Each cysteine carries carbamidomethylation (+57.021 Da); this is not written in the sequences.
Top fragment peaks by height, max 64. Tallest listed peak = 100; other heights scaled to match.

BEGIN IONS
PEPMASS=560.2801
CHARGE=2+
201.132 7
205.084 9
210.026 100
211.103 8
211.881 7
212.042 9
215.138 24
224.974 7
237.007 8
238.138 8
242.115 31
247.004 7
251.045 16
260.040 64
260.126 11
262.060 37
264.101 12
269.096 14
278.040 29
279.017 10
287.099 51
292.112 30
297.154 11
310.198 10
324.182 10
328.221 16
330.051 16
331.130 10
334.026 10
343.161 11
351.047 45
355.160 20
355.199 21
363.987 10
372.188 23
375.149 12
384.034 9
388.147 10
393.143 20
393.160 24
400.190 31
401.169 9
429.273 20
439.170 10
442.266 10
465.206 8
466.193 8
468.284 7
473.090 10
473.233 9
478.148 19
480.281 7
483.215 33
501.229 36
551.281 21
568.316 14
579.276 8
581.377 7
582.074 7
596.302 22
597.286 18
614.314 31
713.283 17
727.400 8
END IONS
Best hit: GDNITLITSAD
P(correct): 0.99
Elemental formula: C46H78N12O20
Error: +0.1 ppm
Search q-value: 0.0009
Species: Saccharomyces cerevisiae
Neutral mass: 1118.546 Da
Stretches of unproven order: G1-N3, A10-D11
Annotation: 205.08 -> y_2, 292.11 -> y_3, 393.16 -> y_4, 287.10 -> b_3, 400.19 -> b_4, 501.23 -> b_5, 614.31 -> b_6, 727.40 -> b_7, 375.15 -> y_4-H2O, 483.22 -> b_5-H2O, 596.30 -> b_6-H2O, 597.29 -> b_6-NH3, 372.19 -> a_4, 473.23 -> a_5, 551.28 -> p-H2O++, 242.12 -> int(TSA-H2O), 260.13 -> int(TSA), 328.22 -> int(ITL), 343.16 -> int(DNI), 429.27 -> int(TLIT), 442.27 -> int(NITL)

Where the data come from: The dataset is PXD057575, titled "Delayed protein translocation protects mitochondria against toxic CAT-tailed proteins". The sample was obtained from Saccharomyces cerevisiae. The protease used was trypsin. Run on impact II. The software merged each recognised isotope cluster into one peak at charge 1.